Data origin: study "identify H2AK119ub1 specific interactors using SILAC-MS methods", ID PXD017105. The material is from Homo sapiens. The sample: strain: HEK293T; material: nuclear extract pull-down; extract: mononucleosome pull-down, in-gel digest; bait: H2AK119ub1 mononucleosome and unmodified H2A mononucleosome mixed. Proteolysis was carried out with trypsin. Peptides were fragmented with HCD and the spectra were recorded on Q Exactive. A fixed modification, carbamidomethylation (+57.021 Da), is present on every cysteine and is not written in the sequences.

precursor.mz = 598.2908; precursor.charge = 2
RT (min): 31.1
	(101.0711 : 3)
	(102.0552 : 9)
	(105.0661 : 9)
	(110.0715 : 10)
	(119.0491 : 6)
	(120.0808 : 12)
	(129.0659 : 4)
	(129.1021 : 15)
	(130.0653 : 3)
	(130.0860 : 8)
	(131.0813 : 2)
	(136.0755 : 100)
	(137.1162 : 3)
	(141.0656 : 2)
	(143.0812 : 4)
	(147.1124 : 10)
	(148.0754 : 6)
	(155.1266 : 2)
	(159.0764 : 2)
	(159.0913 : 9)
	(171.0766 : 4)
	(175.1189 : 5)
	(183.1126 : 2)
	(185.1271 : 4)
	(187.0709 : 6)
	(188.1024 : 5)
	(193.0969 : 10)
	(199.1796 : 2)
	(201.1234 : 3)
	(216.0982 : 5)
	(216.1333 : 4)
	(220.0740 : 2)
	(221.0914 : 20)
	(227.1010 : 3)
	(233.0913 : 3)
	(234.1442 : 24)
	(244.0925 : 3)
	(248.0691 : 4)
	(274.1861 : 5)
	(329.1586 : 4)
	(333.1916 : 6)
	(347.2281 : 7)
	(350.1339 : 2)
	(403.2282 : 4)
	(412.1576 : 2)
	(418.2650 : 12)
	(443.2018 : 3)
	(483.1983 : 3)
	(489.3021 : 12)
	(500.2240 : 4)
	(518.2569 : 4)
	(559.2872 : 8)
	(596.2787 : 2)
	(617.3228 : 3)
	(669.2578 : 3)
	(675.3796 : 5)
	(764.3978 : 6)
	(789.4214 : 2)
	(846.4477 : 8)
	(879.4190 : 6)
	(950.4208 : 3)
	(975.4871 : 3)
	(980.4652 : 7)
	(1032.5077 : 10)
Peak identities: 136.0755 = Y immonium; 234.1442 = y2; 221.0914 = b2; 129.1021 = y1-H2O; 489.3021 = y5; 418.2650 = y4; 147.1124 = y1; 193.0969 = a2; 1032.5077 = y10; 159.0913 = W immonium; 102.0552 = E immonium; 130.0860 = y1-NH3; 846.4477 = y8; 347.2281 = y3; 187.0709 = int. GE; 675.3796 = y6; 216.1333 = y2-H2O; 143.0812 = int. AA; 185.1271 = int. AI; 329.1586 = int. WAA; 244.0925 = int. GEG; 975.4871 = y9; 443.2018 = int. NWAA; 201.1234 = int. IS; 350.1339 = b3; 159.0764 = int. GE-CO; 789.4214 = y7; 183.1126 = int. IS-H2O
Plausible peptides:
- YGEGNWAAISK - 99%
Mods: none | Precursor mass error: +0.1 ppm | Intensity explained: 65% | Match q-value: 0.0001 | Observed mass: 1194.567 Da